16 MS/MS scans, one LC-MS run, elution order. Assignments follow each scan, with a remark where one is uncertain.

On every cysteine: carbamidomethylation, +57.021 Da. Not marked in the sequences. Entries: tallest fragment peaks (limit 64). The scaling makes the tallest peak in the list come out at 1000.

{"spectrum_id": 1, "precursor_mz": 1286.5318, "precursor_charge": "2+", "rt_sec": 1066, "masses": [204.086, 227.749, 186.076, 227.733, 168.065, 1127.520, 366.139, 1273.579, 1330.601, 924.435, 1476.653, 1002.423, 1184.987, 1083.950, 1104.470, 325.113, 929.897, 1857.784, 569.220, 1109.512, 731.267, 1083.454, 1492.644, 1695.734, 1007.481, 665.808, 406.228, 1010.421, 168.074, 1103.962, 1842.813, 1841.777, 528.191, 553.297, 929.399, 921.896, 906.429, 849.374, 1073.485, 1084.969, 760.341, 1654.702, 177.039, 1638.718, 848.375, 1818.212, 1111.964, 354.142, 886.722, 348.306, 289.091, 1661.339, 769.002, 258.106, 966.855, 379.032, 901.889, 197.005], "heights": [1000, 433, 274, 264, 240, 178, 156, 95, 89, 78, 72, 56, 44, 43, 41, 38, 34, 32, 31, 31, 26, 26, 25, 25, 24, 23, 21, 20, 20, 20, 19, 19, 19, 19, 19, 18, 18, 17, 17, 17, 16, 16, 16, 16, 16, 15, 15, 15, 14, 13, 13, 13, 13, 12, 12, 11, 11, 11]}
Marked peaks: HexNAc-2H2O oxonium at 168.065; HexNAc-H2O oxonium at 186.076; HexNAc oxonium at 204.086; b2 at 258.106; b3-18 at 354.142; HexHexNAc oxonium at 366.139; y4 at 406.228; Hex2HexNAc oxonium at 528.191; y5 at 553.297; Y2^2+ at 665.808; b7-18 at 760.341; Y0 at 924.435; Y1 at 1127.520; Y1+Fuc at 1273.579; Y2 at 1330.601; Y2+Fuc at 1476.653; Y3 at 1492.644; Y4 at 1654.702
Peptide call: EQN(HexNAc5Hex3Fuc1)FTSAK (high, 90%)
Molecular formula: C103H166N16O59; Calculated monoisotopic mass: 2571.0481 Da; Bond coverage: 3 of 7; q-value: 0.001

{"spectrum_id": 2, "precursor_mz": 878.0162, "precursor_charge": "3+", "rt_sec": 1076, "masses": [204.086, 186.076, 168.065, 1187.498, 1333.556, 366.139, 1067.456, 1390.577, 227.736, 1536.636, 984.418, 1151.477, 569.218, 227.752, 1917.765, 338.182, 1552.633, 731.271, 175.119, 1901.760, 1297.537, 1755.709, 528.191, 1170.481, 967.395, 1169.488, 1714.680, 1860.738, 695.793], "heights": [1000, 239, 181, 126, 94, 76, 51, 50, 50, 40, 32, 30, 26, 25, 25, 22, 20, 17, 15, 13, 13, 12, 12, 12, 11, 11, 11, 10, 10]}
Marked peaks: HexNAc-2H2O oxonium at 168.065; y1 at 175.119; HexNAc-H2O oxonium at 186.076; HexNAc oxonium at 204.086; y2 at 338.182; HexHexNAc oxonium at 366.139; Hex2HexNAc oxonium at 528.191; Y2^2+ at 695.793; Y0 at 984.418; Y1 at 1187.498; Y1+Fuc at 1333.556; Y2 at 1390.577; Y2+Fuc at 1536.636; Y3 at 1552.633; Y4 at 1714.680
Peptide call: N(HexNAc5Hex3Fuc1)ASNMEYR (high, 90%)
Molecular formula: C103H166N18O59S; Calculated monoisotopic mass: 2631.0263 Da; Bond coverage: 2 of 7; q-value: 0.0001

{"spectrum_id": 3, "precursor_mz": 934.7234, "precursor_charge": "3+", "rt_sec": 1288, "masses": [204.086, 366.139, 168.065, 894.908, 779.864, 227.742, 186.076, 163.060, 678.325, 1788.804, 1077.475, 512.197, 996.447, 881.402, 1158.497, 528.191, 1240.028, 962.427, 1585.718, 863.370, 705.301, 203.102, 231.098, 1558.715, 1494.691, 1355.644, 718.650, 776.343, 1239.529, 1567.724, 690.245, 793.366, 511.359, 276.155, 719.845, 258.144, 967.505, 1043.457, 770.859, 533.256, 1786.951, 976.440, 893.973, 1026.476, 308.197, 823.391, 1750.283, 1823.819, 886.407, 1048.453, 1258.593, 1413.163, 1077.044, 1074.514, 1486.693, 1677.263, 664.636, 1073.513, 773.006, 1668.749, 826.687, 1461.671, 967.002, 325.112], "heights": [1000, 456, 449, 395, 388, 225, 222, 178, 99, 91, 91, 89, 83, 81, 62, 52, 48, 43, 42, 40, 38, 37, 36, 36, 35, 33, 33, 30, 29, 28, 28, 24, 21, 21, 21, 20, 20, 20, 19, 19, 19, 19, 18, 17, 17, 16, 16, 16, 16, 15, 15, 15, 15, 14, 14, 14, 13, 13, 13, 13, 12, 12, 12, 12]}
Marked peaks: HexNAc-2H2O oxonium at 168.065; HexNAc-H2O oxonium at 186.076; y3^2+ at 203.102; HexNAc oxonium at 204.086; b2 at 231.098; y2-18 at 258.144; y2 at 276.155; internal PPL at 308.197; HexHexNAc oxonium at 366.139; Hex2HexNAc oxonium at 528.191; y4 at 533.256; Y2^3+ at 664.636; y13^2+ at 678.325; y6 at 705.301; Y3^3+ at 718.650; y7 at 776.343; b8-17 at 793.366; Y5^3+ at 826.687; y8 at 863.370; Y1^2+ at 894.908; Y2^2+ at 996.447; y10 at 1048.453; Y3^2+ at 1077.475; Y4^2+ at 1158.497; Y5^2+ at 1239.529; Y5^2+ isotope at 1240.028; y12 at 1258.593; y13 at 1355.644; Y0 at 1585.718; Y1 at 1788.804
Peptide call: TEPPLNASAGDQEEK with an N-glycan of about 1216 Da, composition not settled (high, 90%)

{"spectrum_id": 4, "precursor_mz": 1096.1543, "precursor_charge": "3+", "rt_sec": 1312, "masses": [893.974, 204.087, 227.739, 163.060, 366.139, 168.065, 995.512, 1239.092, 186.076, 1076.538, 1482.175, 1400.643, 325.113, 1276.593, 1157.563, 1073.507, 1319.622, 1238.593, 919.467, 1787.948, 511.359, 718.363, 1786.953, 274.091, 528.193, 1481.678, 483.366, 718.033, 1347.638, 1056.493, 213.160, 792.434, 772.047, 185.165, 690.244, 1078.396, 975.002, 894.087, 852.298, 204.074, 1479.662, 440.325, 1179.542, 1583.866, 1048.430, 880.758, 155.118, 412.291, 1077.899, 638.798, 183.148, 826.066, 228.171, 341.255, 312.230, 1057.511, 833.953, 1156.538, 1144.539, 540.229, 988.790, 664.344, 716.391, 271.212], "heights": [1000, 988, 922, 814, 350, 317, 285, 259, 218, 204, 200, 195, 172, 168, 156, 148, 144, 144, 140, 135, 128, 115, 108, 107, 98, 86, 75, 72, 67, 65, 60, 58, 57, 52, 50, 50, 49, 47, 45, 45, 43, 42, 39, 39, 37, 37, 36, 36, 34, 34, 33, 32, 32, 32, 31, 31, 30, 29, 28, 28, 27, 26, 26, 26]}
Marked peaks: HexNAc-2H2O oxonium at 168.065; internal VL-28 at 185.165; HexNAc-H2O oxonium at 186.076; HexNAc oxonium at 204.087; internal VL at 213.160; b2 at 228.171; internal VLV at 312.230; b3 at 341.255; HexHexNAc oxonium at 366.139; b4 at 440.325; a5 at 483.366; b5 at 511.359; Hex2HexNAc oxonium at 528.193; internal PPSEE at 540.229; Y3^3+ at 718.033; Y3^3+ isotope at 718.363; Y4^3+ at 772.047; Y0^2+ at 792.434; Y5^3+ at 826.066; Y1^2+ at 893.974; Y2^2+ at 995.512; y10-17 at 1056.493; y10 at 1073.507; Y3^2+ at 1076.538; y11 at 1144.539; Y4^2+ at 1157.563; Y5^2+ at 1238.593; Y5^2+ isotope at 1239.092; Y0 at 1583.866; Y1 at 1786.953; Y1 isotope at 1787.948
Peptide call: KVLVAPPSEEANTTK plus an N-glycan near 1703 Da; its composition is open (high, 90%)

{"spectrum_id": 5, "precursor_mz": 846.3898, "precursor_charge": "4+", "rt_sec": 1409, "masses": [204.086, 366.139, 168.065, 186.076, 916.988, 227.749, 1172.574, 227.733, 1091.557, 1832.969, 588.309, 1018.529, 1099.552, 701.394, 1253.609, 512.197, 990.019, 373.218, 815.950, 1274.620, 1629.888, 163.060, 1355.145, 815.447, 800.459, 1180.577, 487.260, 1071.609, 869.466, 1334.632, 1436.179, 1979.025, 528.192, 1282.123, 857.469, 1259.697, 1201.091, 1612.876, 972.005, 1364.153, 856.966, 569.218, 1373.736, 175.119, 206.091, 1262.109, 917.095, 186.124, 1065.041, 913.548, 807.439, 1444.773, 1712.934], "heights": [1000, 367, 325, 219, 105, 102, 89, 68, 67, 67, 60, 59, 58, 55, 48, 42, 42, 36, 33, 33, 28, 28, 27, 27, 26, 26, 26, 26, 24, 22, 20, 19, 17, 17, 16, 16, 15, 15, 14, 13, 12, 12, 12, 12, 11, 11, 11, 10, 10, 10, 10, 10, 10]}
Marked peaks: HexNAc-2H2O oxonium at 168.065; y1 at 175.119; HexNAc-H2O oxonium at 186.076; b2 at 186.124; HexNAc oxonium at 204.086; HexHexNAc oxonium at 366.139; y3 at 373.218; y4 at 487.260; HexHexNAcFuc oxonium at 512.197; Hex2HexNAc oxonium at 528.192; y5 at 588.309; y6 at 701.394; y7 at 800.459; Y0^2+ at 815.447; Y0^2+ isotope at 815.950; y8 at 913.548; Y1^2+ at 916.988; Y1+Fuc^2+ at 990.019; Y2^2+ at 1018.529; y10 at 1071.609; Y2+Fuc^2+ at 1091.557; Y3^2+ at 1099.552; Y4^2+ at 1180.577; y12 at 1259.697; y13 at 1373.736; y14 at 1444.773; Y0 at 1629.888; Y1 at 1832.969; Y1+Fuc at 1979.025
Peptide call: GKANSTGTLVITNPTR plus an N-glycan near 1753 Da; its composition is open (high, 90%)

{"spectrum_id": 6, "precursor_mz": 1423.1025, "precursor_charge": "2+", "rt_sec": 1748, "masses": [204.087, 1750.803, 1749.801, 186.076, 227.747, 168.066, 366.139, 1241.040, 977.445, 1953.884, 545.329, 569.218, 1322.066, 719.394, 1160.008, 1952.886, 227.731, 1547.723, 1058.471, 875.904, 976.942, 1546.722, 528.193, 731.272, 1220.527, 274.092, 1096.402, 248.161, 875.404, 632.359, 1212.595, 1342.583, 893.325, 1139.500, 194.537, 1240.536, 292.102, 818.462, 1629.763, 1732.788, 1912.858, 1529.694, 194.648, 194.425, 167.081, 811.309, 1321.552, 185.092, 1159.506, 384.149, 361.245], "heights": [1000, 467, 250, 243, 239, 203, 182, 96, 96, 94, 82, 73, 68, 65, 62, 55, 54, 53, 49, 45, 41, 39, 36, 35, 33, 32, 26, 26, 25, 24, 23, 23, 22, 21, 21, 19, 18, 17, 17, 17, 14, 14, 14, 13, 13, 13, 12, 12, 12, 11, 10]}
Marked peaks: internal SP-18 at 167.081; HexNAc-2H2O oxonium at 168.066; internal SP at 185.092; HexNAc-H2O oxonium at 186.076; HexNAc oxonium at 204.087; y2 at 248.161; y3 at 361.245; HexHexNAc oxonium at 366.139; Hex2HexNAc oxonium at 528.193; y5 at 545.329; y6 at 632.359; y7 at 719.394; b7-17 at 811.309; y8 at 818.462; Y1^2+ at 875.404; Y1^2+ isotope at 875.904; Y2^2+ at 976.942; Y2^2+ isotope at 977.445; y11 at 1212.595; Y0 at 1546.722; Y0 isotope at 1547.723; Y1 at 1749.801; Y1 isotope at 1750.803; Y2 at 1952.886; Y2 isotope at 1953.884
Peptide call: GNYSCFVSSPSITK, glycosylated (about 1298 Da of glycan, composition uncertain) (high, 90%)

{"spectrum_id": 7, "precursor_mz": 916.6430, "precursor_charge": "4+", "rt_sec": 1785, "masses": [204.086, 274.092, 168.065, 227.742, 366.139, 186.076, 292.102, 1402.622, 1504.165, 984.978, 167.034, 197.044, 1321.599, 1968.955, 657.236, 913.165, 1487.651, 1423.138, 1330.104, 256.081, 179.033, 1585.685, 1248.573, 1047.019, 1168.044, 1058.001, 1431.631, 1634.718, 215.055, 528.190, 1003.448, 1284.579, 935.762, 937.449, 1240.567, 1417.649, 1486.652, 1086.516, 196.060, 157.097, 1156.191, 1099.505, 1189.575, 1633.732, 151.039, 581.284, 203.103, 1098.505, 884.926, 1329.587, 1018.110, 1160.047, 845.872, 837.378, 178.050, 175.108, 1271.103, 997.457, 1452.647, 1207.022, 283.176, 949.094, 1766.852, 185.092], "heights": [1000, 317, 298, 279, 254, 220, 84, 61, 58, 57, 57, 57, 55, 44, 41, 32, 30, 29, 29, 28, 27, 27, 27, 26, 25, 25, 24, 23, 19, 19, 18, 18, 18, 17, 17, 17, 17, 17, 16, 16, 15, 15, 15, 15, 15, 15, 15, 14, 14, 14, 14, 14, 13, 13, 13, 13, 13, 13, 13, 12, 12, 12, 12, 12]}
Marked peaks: internal VG at 157.097; HexNAc-2H2O oxonium at 168.065; internal SP at 185.092; HexNAc-H2O oxonium at 186.076; HexNAc oxonium at 204.086; NeuAc-H2O oxonium at 274.092; internal PGK at 283.176; NeuAc oxonium at 292.102; HexHexNAc oxonium at 366.139; Hex2HexNAc oxonium at 528.190; y4 at 581.284; HexHexNAcNeuAc oxonium at 657.236; Y1^2+ at 984.978; y8 at 997.457; Y1+Fuc^2+ at 1058.001; b11 at 1086.516; y9 at 1098.505; y9 isotope at 1099.505; Y4^2+ at 1248.573; Y5^2+ at 1329.587; Y1 at 1968.955
Peptide call: ISPGKN(HexNAc4Hex4Fuc1NeuAc1)ATGMEVGWYR (high, 90%)
Molecular formula: C151H239N27O75S; Calculated monoisotopic mass: 3662.5439 Da; Bond coverage: 4 of 15; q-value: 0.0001

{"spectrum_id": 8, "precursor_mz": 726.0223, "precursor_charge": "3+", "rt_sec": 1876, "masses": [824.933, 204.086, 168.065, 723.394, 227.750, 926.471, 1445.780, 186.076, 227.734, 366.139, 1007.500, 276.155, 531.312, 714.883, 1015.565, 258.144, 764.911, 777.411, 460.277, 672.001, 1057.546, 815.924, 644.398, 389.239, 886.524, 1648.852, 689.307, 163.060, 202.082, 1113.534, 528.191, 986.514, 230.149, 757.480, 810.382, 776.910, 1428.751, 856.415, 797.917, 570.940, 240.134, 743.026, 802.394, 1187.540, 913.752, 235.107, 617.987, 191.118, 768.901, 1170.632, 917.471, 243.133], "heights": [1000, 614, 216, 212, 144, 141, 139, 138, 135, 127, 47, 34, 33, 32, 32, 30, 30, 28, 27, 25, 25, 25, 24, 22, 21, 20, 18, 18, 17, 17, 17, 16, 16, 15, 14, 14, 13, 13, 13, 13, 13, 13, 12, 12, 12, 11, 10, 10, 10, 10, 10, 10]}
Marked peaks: HexNAc-2H2O oxonium at 168.065; HexNAc-H2O oxonium at 186.076; b2 at 202.082; HexNAc oxonium at 204.086; internal TK at 230.149; internal EI at 243.133; y2-18 at 258.144; y2 at 276.155; HexHexNAc oxonium at 366.139; y3 at 389.239; y4 at 460.277; Hex2HexNAc oxonium at 528.191; y5 at 531.312; Y2^3+ at 617.987; y6 at 644.398; Y3^3+ at 672.001; b6 at 689.307; Y0^2+ at 723.394; y7 at 757.480; b7 at 802.394; Y1^2+ at 824.933; y8 at 886.524; Y2^2+ at 926.471; b9 at 986.514; Y3^2+ at 1007.500; y9 at 1015.565; b10 at 1057.546; b11 at 1170.632; Y0 at 1445.780; Y1 at 1648.852
Peptide call: N(HexNAc2Hex2)STKEEILAALEK (high, 90%)
Molecular formula: C90H154N18O43; Calculated monoisotopic mass: 2175.0417 Da; Bond coverage: 9 of 12; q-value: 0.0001

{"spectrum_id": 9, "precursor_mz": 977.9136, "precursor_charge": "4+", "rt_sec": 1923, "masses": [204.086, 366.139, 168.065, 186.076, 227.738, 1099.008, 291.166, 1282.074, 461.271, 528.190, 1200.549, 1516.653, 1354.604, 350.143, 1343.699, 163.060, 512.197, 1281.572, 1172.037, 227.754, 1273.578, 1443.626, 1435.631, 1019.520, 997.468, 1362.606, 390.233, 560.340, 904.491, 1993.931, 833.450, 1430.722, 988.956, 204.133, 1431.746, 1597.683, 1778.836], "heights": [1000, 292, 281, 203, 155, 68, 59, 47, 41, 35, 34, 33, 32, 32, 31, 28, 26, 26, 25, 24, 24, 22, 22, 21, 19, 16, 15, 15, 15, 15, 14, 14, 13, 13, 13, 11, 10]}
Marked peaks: HexNAc-2H2O oxonium at 168.065; HexNAc-H2O oxonium at 186.076; HexNAc oxonium at 204.086; y2 at 204.133; y3 at 291.166; HexHexNAc oxonium at 366.139; y4 at 390.233; y5 at 461.271; HexHexNAcFuc oxonium at 512.197; Hex2HexNAc oxonium at 528.190; y6 at 560.340; y8 at 833.450; y9 at 904.491; Y0^2+ at 997.468; y10 at 1019.520; Y1^2+ at 1099.008; Y1+Fuc^2+ at 1172.037; Y2^2+ at 1200.549; Y2+Fuc^2+ at 1273.578; Y3^2+ at 1281.572; Y3^2+ isotope at 1282.074; y13 at 1343.699; Y4^2+ at 1362.606; y14 at 1430.722; Y5^2+ at 1443.626; b14-17 at 1516.653; y17 at 1778.836; Y0 at 1993.931
Peptide call: TNSTCSPNLDACLVAVSGK plus an N-glycan near 1915 Da; its composition is open (high, 90%)

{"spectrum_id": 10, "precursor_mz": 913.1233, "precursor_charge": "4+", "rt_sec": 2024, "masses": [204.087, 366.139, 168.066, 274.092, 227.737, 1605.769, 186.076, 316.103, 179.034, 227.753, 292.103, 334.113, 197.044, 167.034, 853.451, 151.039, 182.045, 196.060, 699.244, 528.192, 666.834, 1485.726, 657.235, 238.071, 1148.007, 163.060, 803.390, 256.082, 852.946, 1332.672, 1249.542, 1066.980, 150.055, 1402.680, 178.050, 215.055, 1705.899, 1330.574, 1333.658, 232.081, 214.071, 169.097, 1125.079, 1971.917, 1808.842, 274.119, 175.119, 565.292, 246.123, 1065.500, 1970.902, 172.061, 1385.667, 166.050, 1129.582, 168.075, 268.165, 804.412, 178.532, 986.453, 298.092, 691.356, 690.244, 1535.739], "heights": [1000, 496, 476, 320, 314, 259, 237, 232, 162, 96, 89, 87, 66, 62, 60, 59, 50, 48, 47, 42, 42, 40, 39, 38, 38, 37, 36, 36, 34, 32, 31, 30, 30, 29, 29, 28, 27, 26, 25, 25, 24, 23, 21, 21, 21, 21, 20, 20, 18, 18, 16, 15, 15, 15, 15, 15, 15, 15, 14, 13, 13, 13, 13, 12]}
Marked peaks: HexNAc-2H2O oxonium at 168.066; internal PA at 169.097; y1 at 175.119; HexNAc-H2O oxonium at 186.076; HexNAc oxonium at 204.087; a2 at 246.123; internal PAV at 268.165; NeuAc-H2O oxonium at 274.092; b2 at 274.119; NeuAc oxonium at 292.103; HexHexNAc oxonium at 366.139; Hex2HexNAc oxonium at 528.192; y11^2+ at 565.292; HexHexNAcNeuAc oxonium at 657.235; y6 at 691.356; Y1^2+ at 803.390; Y4^2+ at 1066.980; y11 at 1129.582; Y5^2+ at 1148.007; Y0 at 1402.680; Y1 at 1605.769; Y2 at 1808.842; Y3 at 1970.902; Y3 isotope at 1971.917
Peptide call: SWPAVGN(HexNAc5Hex4NeuAc2)CTAALR at M+1 (high, 90%)
Molecular formula: C146H234N26O79S; Calculated monoisotopic mass: 3647.4813 Da; Bond coverage: 3 of 12; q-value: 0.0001

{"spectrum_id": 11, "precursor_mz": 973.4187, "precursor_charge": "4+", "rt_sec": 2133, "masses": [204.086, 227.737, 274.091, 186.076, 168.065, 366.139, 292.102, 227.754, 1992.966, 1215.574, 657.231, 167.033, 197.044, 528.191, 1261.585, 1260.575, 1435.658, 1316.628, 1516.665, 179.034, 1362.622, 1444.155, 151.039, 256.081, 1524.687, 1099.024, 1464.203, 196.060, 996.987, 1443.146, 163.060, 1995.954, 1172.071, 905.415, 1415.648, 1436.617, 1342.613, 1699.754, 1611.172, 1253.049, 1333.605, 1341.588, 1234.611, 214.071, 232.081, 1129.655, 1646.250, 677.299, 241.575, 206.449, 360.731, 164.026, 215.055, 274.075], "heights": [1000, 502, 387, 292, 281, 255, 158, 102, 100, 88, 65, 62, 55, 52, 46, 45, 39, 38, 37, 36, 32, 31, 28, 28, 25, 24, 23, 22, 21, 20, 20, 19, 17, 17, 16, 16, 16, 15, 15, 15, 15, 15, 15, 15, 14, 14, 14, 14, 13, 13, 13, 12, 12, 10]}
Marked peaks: HexNAc-2H2O oxonium at 168.065; HexNAc-H2O oxonium at 186.076; HexNAc oxonium at 204.086; NeuAc-H2O oxonium at 274.091; NeuAc oxonium at 292.102; HexHexNAc oxonium at 366.139; Hex2HexNAc oxonium at 528.191; HexHexNAcNeuAc oxonium at 657.231; y5 at 677.299; y7 at 905.415; Y1^2+ at 996.987; y10 at 1215.574; Y4^2+ at 1260.575; y11 at 1316.628; Y5^2+ at 1341.588; Y1 at 1992.966
Peptide call: FLNVTPNVEVNVECR carrying about 2101 Da of N-glycan of unsettled composition (high, 90%)

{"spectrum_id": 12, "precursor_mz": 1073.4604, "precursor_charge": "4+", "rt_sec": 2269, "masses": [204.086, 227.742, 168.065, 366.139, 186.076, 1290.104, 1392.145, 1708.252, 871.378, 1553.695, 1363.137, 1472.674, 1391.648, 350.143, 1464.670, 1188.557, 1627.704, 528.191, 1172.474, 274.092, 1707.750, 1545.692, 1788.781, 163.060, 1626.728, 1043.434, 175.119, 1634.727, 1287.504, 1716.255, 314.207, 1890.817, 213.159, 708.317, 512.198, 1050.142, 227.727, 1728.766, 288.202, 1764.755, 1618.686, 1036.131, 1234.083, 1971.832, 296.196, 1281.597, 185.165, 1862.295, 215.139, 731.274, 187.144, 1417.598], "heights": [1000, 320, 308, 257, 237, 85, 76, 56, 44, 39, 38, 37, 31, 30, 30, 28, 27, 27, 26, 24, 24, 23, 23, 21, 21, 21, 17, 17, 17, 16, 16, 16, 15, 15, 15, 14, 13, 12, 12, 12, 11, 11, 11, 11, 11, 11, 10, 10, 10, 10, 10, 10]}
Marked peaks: HexNAc-2H2O oxonium at 168.065; y1 at 175.119; a2 at 185.165; HexNAc-H2O oxonium at 186.076; internal LT-28 at 187.144; HexNAc oxonium at 204.086; b2 at 213.159; internal LT at 215.139; y2 at 288.202; b3-18 at 296.196; b3 at 314.207; HexHexNAc oxonium at 366.139; HexHexNAcFuc oxonium at 512.198; Hex2HexNAc oxonium at 528.191; y5 at 708.317; y6 at 871.378; Y4^3+ at 1036.131; y8 at 1043.434; y9 at 1172.474; Y0^2+ at 1188.557; y10 at 1287.504; Y1^2+ at 1290.104; Y1+Fuc^2+ at 1363.137; Y2^2+ at 1391.648; Y2^2+ isotope at 1392.145; Y2+Fuc^2+ at 1464.670; Y3^2+ at 1472.674; Y4^2+ at 1553.695; Y5^2+ at 1634.727; y14 at 1764.755
Peptide call: VLTLANFTTKDEGDYMCELR carrying about 1915 Da of N-glycan of unsettled composition (high, 90%)

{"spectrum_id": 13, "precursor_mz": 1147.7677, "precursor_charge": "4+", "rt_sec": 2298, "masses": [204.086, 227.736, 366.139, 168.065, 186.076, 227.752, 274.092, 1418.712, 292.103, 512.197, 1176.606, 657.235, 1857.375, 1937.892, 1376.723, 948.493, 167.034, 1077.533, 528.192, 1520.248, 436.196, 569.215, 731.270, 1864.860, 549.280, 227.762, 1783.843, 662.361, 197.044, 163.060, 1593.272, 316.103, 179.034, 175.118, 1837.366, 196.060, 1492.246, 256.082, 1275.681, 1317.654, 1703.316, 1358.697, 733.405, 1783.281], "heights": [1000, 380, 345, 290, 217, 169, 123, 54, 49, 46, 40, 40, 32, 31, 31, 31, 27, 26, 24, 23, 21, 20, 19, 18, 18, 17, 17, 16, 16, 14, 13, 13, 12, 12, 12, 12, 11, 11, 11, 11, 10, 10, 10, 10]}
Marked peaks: HexNAc-2H2O oxonium at 168.065; y1 at 175.118; HexNAc-H2O oxonium at 186.076; HexNAc oxonium at 204.086; NeuAc-H2O oxonium at 274.092; NeuAc oxonium at 292.103; HexHexNAc oxonium at 366.139; y3 at 436.196; Hex2HexNAc oxonium at 528.192; y4 at 549.280; HexHexNAcNeuAc oxonium at 657.235; y5 at 662.361; y6 at 733.405; y9 at 948.493; y10 at 1077.533; y11 at 1176.606; y12 at 1275.681; y13 at 1376.723; Y1^2+ at 1418.712; Y2^2+ at 1520.248
Peptide call: GSQGQFPLTQNVTVVEGGTAILTCR plus an N-glycan near 1955 Da; its composition is open (high, 90%)

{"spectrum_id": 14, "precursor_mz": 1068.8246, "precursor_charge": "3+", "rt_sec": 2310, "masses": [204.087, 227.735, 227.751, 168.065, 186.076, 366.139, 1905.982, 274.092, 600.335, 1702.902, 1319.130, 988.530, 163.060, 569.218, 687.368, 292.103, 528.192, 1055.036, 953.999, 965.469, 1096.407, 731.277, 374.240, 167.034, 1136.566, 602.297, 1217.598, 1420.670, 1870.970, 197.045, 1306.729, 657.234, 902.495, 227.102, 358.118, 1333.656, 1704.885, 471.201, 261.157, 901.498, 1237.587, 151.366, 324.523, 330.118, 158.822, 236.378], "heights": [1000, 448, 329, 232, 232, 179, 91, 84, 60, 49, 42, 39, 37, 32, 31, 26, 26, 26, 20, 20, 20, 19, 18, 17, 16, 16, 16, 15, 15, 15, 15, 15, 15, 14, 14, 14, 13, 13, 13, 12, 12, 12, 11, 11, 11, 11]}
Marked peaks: HexNAc-2H2O oxonium at 168.065; HexNAc-H2O oxonium at 186.076; HexNAc oxonium at 204.087; internal PE at 227.102; y3 at 261.157; b3-18 at 358.118; HexHexNAc oxonium at 366.139; y4 at 374.240; b4-18 at 471.201; Hex2HexNAc oxonium at 528.192; y6 at 600.335; b5 at 602.297; y7 at 687.368; y9 at 901.498; y10 at 988.530; Y2^2+ at 1055.036; Y0 at 1702.902; Y1 at 1905.982
Peptide call: NCTLLLSTLSPELGGK, glycosylated (about 1502 Da of glycan, composition uncertain) (high, 90%)

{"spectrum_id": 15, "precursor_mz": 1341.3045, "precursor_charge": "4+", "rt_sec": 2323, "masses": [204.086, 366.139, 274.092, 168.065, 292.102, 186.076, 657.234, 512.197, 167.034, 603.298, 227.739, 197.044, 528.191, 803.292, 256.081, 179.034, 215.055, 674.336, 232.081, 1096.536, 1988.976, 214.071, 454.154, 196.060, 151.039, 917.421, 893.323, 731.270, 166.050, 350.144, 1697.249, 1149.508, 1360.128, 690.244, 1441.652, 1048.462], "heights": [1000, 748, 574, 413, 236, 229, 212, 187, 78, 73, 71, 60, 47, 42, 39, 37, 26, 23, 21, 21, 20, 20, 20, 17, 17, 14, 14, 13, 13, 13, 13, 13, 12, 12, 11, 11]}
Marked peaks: HexNAc-2H2O oxonium at 168.065; HexNAc-H2O oxonium at 186.076; HexNAc oxonium at 204.086; NeuAc-H2O oxonium at 274.092; NeuAc oxonium at 292.102; HexHexNAc oxonium at 366.139; HexHexNAcFuc oxonium at 512.197; Hex2HexNAc oxonium at 528.191; y5 at 603.298; HexHexNAcNeuAc oxonium at 657.234; y6 at 674.336; y8 at 917.421; y9 at 1048.462; Y1^2+ at 1096.536; y10 at 1149.508; Y4^2+ at 1360.128; Y0 at 1988.976
Peptide call: AVISLLN(HexNAc6Hex7Fuc1NeuAc3)ETMNEAPEETK at M+1 (high, 90%)
Molecular formula: C213H350N30O125S; Calculated monoisotopic mass: 5360.1674 Da; Bond coverage: 5 of 17; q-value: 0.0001

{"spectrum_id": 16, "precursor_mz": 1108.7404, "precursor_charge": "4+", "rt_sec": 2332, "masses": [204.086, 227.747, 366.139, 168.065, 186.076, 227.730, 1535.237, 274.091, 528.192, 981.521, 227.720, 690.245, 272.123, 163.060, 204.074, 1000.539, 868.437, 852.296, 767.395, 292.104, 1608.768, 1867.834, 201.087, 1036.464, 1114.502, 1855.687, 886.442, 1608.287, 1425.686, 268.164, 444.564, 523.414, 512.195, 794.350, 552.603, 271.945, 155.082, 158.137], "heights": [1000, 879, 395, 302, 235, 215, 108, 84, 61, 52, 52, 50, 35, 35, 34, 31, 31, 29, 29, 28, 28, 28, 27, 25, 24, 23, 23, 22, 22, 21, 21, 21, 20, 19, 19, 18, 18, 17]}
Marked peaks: no assignments
Peptide call: not identified

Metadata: Peptides were generated by digestion with trypsin. The method of fragmentation was HCD.